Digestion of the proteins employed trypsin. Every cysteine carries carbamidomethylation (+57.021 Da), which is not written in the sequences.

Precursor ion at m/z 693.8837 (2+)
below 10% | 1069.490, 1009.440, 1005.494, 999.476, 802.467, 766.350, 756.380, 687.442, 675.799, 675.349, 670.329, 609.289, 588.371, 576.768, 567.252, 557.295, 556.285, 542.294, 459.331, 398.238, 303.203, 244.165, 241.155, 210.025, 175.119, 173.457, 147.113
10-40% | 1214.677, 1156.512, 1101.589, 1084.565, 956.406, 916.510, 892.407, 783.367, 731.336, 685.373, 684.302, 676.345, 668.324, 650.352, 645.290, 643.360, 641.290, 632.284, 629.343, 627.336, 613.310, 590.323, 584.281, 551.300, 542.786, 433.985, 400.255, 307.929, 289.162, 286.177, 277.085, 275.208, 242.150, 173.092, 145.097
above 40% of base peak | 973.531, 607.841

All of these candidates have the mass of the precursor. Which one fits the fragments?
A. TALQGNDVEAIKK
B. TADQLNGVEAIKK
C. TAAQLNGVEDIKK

A = TALQGNDVEAIKK. How many b and y ions does each candidate match? 16 for A, 10 for B and 7 for C.

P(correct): 0.99
Fragment matches:
973.531 → y9
607.841 → y11 2+
1101.589 → y10
173.092 → b2
275.208 → y2
1084.565 → y10-NH3
551.300 → y10 2+
286.177 → b3
542.786 → y10-NH3 2+
145.097 → a2
242.150 → internal-LQ
685.373 → precursor-NH3 2+
916.510 → y8
1214.677 → y11
643.360 → y12 2+
542.294 → y10-H2O 2+
147.113 → y1
687.442 → y6
459.331 → y4
588.371 → y5
802.467 → y7
999.476 → b10